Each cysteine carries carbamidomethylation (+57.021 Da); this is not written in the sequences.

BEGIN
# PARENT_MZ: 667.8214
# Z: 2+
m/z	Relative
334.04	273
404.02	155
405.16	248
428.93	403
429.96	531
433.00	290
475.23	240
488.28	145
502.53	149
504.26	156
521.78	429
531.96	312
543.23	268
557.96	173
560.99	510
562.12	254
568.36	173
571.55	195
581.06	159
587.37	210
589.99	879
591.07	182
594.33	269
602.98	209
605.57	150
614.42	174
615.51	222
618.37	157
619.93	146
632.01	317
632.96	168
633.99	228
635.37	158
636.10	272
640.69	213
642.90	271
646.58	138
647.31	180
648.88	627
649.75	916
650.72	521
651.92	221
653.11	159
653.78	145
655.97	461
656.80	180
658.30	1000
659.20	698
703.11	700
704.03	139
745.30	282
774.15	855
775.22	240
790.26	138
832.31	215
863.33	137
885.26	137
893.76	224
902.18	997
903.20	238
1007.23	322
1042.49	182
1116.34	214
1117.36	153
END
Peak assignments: 334.04 -> b3 | 404.02 -> y3 | 433.00 -> b4 | 475.23 -> y4 | 560.99 -> b5 | 562.12 -> b5 13C | 589.99 -> y5 | 591.07 -> y5 13C | 594.33 -> y11^2 | 632.01 -> b6 | 632.96 -> b6 13C | 703.11 -> y6 | 704.03 -> y6 13C | 745.30 -> b7 | 774.15 -> y7 | 775.22 -> y7 13C | 902.18 -> y8 | 903.20 -> y8 13C | 1116.34 -> y10 | 1117.36 -> y10 13C
Potential peptides:
#1 FADVQALDANDR [99%]
Modifications: none
Elemental formula: C56H87N17O21
Calculated mass: 1333.6262 Da
Bond coverage: 9 of 11
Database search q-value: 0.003
Precursor neutral mass: 1333.628 Da

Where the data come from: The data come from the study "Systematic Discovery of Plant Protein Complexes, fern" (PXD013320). Sampled organism(s): Ceratopteris richardii. The sample: run type: fraction series; material: frond extract; extract: native extract, size exclusion chromatography. The digesting enzyme was trypsin. The mass spectrometer was Orbitrap Fusion. MS2 resolution: low (0.5 m/z tolerance).